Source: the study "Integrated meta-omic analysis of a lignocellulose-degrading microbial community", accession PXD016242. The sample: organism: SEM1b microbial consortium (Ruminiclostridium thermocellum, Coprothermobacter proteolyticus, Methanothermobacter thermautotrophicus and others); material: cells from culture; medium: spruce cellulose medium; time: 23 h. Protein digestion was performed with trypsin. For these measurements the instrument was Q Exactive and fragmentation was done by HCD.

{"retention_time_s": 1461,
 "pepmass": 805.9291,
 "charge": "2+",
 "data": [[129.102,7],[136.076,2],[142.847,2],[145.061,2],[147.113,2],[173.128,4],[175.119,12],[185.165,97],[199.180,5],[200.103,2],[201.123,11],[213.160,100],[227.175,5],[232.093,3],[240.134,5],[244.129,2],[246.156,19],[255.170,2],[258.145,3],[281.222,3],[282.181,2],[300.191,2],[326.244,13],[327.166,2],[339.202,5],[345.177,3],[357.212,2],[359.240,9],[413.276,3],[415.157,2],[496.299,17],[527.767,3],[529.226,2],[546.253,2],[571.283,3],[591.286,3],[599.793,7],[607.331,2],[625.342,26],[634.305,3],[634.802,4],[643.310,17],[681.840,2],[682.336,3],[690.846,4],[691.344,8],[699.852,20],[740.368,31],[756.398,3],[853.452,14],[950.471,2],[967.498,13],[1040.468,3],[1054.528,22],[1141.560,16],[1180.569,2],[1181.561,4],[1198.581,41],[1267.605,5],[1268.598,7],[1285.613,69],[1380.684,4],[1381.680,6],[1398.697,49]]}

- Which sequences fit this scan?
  {"VILSGSSNIDEHIAR": 0.99}

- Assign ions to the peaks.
  y(1)+ 175.12
y(2)+ 246.16
y(3)+ 359.24
y(4)+ 496.30
y(5)+ 625.34
y(6)+ 740.37
y(7)+ 853.45
y(8)+ 967.50
y(9)+ 1054.53
y(9)++ 527.77
y(10)+ 1141.56
y(10)++ 571.28
y(11)+ 1198.58
y(11)++ 599.79
y(12)+ 1285.61
y(12)++ 643.31
y(13)+ 1398.70
y(13)++ 699.85
y(14)++ 756.40
b(2)+ 213.16
b(3)+ 326.24
b(4)+ 413.28
y(5)-H2O+ 607.33
y(8)-NH3+ 950.47
y(11)-H2O+ 1180.57
y(11)-NH3+ 1181.56
y(11)-NH3++ 591.29
y(12)-H2O+ 1267.61
y(12)-H2O++ 634.31
y(12)-NH3++ 634.80
y(13)-H2O+ 1380.68
y(13)-NH3+ 1381.68
y(13)-H2O++ 690.85
y(13)-NH3++ 691.34
a(2)+ 185.17
internal SG 145.06
internal LS-CO 173.13
internal IL-CO 199.18
internal LS 201.12
internal IL 227.18
internal SGS 232.09
internal LSG-H2O 240.13
internal LSG 258.15
internal LSGS 345.18
y(12)-H2O+ M+1 1268.60

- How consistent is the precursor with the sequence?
  Error in ppm: +0.8 (calculated m/z 805.9285).

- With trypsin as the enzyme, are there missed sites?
  None.